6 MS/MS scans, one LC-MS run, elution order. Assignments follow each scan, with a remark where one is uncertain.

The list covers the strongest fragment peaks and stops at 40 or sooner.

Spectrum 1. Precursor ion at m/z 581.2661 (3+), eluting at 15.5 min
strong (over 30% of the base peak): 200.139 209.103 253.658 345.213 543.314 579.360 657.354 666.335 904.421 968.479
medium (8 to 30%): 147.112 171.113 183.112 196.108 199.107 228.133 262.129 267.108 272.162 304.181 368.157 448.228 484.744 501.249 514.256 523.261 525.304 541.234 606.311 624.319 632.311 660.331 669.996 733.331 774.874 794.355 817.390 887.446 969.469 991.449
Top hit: KLGSS(ph)PTSSC(cam)NPTPTK [0.75]; KLGS(ph)SPTSSC(cam)NPTPTK [0.20]
The fragments leave the site open.
Identified fragments (best match): y1+ 147.112 | b5-H3PO4++ 228.133 | y5++ 272.162 | y3+ 345.213 | y5-H2O+ 525.304 | y5+ 543.314 | y6+ 657.354 | b7-H2O+ 733.331 | y7+ 817.390 | y8+ 904.421 | y9+ 991.449

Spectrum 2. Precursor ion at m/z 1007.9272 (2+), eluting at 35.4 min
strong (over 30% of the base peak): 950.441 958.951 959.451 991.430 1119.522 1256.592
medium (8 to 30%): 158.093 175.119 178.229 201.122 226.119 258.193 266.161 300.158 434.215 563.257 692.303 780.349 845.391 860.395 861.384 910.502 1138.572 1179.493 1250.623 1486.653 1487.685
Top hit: EVAMTEHKMS(ph)VEEVC(cam)R [0.99]
Identified fragments: y1-NH3+ 158.093 | y1+ 175.119 | a2+ 201.122 | int. HK 266.161 | b3+ 300.158 | y3+ 434.215 | y4+ 563.257 | y5+ 692.303 | b7-H2O+ 780.349 | y7-H3PO4+ 860.395 | precursor-H3PO4++ 958.951 | precursor-H3PO4++ isotope 959.451 | y8-H3PO4+ 991.430 | y9-H3PO4+ 1119.522 | y10-H3PO4+ 1256.592 | y12-H3PO4+ 1486.653

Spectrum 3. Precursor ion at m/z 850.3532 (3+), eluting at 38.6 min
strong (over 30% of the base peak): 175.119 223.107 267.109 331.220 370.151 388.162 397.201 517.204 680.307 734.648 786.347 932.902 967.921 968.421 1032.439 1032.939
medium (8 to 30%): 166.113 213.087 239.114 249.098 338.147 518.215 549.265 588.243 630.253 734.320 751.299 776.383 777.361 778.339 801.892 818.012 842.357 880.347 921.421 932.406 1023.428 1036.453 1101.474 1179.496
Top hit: T(ph)C(cam)EGRLSVDSQEADSGLDSGTER [0.80]; TC(cam)EGRLS(ph)VDSQEADSGLDSGTER [0.05]
The fragments leave the site open.
Identified fragments (best match): y1+ 175.119 | y4-NH3++ 223.107 | y5+ 549.265 | y7+ 777.361 | b7-H3PO4+ 786.347 | y9+ 921.421 | y10+ 1036.453

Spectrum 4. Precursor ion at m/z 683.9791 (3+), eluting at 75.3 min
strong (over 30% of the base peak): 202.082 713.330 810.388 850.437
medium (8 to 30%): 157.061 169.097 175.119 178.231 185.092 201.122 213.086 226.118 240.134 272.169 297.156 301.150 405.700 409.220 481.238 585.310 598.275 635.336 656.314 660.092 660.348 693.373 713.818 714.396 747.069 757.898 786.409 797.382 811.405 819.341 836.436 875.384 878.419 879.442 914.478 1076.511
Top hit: SNVLLSFDDT(ph)PEKDSFR [0.95]
Identified fragments: y1+ 175.119 | b2+ 202.082 | b3+ 301.150 | y3+ 409.220 | y8-H3PO4++ 481.238 | y14++ 875.384 | y9-H3PO4+ 1076.511

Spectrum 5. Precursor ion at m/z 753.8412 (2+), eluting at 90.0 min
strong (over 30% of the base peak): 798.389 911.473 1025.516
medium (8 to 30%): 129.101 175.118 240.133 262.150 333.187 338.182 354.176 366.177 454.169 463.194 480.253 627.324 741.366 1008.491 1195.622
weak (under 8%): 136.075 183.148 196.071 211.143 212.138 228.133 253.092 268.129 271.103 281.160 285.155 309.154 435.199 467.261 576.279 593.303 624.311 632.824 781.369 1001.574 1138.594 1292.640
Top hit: GSS(ph)GLNLGNFFASR [0.90]; GS(ph)SGLNLGNFFASR [0.10]
The fragments leave the site open.
Identified fragments (best match): y1+ 175.118 | int. LN 228.133 | y2+ 262.150 | b4-H3PO4+ 271.103 | int. GLN 285.155 | y3+ 333.187 | y4+ 480.253 | y5+ 627.324 | y12-H3PO4++ 632.824 | y6+ 741.366 | y7-NH3+ 781.369 | y7+ 798.389 | y8+ 911.473 | y9-NH3+ 1008.491 | y9+ 1025.516 | y10+ 1138.594 | y11+ 1195.622

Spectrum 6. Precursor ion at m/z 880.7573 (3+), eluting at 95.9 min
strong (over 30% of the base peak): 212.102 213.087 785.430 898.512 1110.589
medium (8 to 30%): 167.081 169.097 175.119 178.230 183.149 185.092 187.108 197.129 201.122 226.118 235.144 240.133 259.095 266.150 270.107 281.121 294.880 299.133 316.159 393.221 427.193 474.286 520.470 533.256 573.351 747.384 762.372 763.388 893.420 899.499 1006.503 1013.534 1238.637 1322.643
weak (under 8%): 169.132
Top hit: GGPGDIS(ph)PVMLPNSQPDLPDVWLR [0.98]
Identified fragments: int. PV-CO 169.132 | y1+ 175.119 | int. PD-CO 185.092 | int. PV 197.129 | b3+ 212.102 | int. PD 213.087 | int. QP 226.118 | int. PGD 270.107 | int. PNS 299.133 | y6++ 393.221 | int. PNSQ 427.193 | y3+ 474.286 | y4+ 573.351 | b9-H3PO4+ 762.372 | y6+ 785.430 | b10-H3PO4+ 893.420 | y7+ 898.512 | b11-H3PO4+ 1006.503 | y8+ 1013.534 | y9+ 1110.589 | y10+ 1238.637

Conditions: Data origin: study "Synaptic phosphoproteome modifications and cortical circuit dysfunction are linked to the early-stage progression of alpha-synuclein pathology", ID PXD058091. Sample from Mus musculus. Sample conditions: strain: C57; material: sensorimotor cortex homogenate; treatment: alpha-synuclein preformed fibrils; time: 3 months post-injection; extract: phosphopeptide enrichment (PolyMAC). Digestion of the proteins employed trypsin. How were the spectra acquired? On Orbitrap Fusion Lumos, using HCD.